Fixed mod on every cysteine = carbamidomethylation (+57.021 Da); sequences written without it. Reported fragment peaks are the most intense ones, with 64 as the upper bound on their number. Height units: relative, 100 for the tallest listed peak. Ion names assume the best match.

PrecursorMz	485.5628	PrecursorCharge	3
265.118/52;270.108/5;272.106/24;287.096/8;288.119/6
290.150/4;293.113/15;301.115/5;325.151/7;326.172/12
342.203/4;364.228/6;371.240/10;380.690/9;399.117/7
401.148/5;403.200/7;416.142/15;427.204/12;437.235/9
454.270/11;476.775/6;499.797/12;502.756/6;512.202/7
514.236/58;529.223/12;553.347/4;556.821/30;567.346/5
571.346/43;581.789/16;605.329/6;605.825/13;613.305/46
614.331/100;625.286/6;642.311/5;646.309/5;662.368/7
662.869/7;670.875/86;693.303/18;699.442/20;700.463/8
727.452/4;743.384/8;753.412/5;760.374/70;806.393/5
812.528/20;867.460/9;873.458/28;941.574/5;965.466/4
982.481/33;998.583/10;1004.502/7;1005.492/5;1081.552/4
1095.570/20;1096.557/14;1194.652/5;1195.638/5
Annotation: {"290.150": "y2+ +DR", "427.204": "y3+ +H", "514.236": "y4+ +S", "613.305": "y5+ +V", "760.374": "y6+ +F", "380.690": "y6++", "873.458": "y7+ +L", "437.235": "y7++", "1004.502": "y8+ +M", "502.756": "y8++", "581.789": "y10++ +GT", "646.309": "y11++ +E", "293.113": "b2+ +YE", "265.118": "a2+", "270.108": "int. EGT-H2O", "288.119": "int. EGT", "403.200": "int. GTML"}
Leading candidate: YEGTMLFVSHDR, probability 99%
Monoisotopic mass: 1453.6660 Da
Error: +0.4 ppm
Matched intensity: 35%
Bonds covered: 9 of 11
Source protein: Probable ATP-binding protein YbiT (MXAN_0622, Q1DEN3)
Residues: 488-499
Taxon: Myxococcus xanthus
Precursor neutral mass: 1453.667 Da
Order not shown by the fragments: G3-T4, D11-R12
Another precursor seems to contribute: ILDNGEIKPLDVK [z=3] - b3+ 342.203, y5+ 571.346, b6+ 642.311, y6+ 699.442, y7+ 812.528, y9+ 998.583

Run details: In terms of species, the sample is from Myxococcus xanthus DK 1622. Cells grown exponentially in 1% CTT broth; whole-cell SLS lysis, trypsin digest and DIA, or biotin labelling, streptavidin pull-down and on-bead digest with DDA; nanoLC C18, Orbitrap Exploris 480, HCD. Sample conditions: strain: DK1622 background; material: cells. Cleaved with trypsin. Which instrument and fragmentation? Orbitrap Exploris 480 and HCD.